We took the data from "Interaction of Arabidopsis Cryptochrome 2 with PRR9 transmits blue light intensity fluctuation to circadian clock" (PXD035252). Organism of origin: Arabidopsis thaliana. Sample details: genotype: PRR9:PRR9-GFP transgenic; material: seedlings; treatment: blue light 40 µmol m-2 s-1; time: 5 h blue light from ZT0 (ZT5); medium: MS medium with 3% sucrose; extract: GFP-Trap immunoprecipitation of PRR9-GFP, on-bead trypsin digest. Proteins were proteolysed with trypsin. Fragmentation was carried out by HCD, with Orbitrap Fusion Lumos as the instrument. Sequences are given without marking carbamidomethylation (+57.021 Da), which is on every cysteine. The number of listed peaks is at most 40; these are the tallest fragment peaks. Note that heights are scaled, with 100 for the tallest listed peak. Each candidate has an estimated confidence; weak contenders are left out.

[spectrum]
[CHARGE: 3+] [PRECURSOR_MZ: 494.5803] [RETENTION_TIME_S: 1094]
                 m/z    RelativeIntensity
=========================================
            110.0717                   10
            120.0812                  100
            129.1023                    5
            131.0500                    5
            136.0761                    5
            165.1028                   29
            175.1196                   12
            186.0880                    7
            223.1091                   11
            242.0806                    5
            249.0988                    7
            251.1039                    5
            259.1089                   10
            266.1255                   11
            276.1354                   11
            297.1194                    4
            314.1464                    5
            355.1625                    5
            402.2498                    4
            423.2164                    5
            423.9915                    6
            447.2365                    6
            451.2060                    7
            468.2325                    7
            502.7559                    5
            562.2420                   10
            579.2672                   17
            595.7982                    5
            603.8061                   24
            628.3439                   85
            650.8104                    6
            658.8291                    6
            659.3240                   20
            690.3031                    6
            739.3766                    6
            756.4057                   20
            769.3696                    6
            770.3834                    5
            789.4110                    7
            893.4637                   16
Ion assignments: 120.08 Imm-F, 628.34 y5, 603.81 y10++, 659.32 y11-NH3++, 756.41 y6, 893.46 y7, 175.12 y1, 266.13 internal-QH, 276.14 b2, 259.11 b2-NH3, 110.07 Imm-H, 186.09 internal-QG, 451.21 internal-GQQH, 658.83 y11-H2O++, 739.38 y6-NH3, 447.24 y7++, 502.76 y8-NH3++, 314.15 internal-QGQ, 355.16 b6-NH3++, 402.25 y3
Interpretation: FQGQQHQPEQVR
Match confidence: high
Molecular formula: C63H96N22O20
Calculated mass: 1480.7171 Da
Precursor mass error: +1.3 ppm
Bond coverage: 6 of 11
Precursor neutral mass: 1480.719 Da
Order not shown by the fragments: F1-Q2, G3-Q5, P8-E9, Q10-V11